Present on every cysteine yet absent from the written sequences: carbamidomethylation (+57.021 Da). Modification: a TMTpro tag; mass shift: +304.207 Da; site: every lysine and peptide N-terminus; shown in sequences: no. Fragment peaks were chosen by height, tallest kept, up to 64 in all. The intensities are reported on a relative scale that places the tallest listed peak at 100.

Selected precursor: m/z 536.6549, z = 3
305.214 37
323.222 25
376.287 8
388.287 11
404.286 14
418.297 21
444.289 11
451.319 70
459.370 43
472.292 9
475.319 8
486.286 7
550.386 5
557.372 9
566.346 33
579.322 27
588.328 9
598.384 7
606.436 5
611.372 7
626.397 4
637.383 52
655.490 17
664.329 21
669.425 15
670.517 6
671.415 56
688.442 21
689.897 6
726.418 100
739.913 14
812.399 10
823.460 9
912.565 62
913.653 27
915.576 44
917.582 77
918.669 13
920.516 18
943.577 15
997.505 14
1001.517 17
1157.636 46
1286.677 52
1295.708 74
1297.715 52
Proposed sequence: RLNPWADK, probability 99%
Mass error: -0.7 ppm | Matched intensity: 32% | Bond coverage: 5 of 7 | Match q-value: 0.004 | From protein: Patatin-like phospholipase domain-containing protein 6 (PNPLA6, Q8IY17) | Location: 1183-1190 | Observed mass: 1606.943 Da | Stretches of unproven order: R1-N3
Ion assignments:
451.319 y_1
671.415 b_3-NH3
637.383 y_3
1157.636 b_7
305.214 cleaved tag
566.346 y_2
579.322 b_7^2+
688.442 b_3
920.516 y_5
823.460 y_4
557.372 b_2-NH3
486.286 b_5^2+

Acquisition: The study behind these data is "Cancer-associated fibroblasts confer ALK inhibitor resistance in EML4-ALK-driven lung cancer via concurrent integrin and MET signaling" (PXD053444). Biological source: Homo sapiens. The study asks how cancer-associated fibroblasts make EML4-ALK-driven non-small cell lung cancer cells resistant to ALK kinase inhibitors. Cell-type-specific labelling with amino acid precursors (CTAP) was combined with TMTpro 16-plex expression proteomics to compare cancer cells in monoculture and in coculture with fibroblasts, treated with vehicle (DMSO) or an ALK inhibitor, with 4 replicates each. All runs here are high-pH fractions of one multiplexed pool. Experimental condition: run type: fraction series; extract: whole proteome (no phospho-enrichment); tmt channels: vehicle (DMSO) or ALK inhibitor (AL1), monoculture or coculture with fibroblasts, 4 replicates each; fraction: 24. The protein sample was treated with trypsin for digestion. Measured on Q Exactive.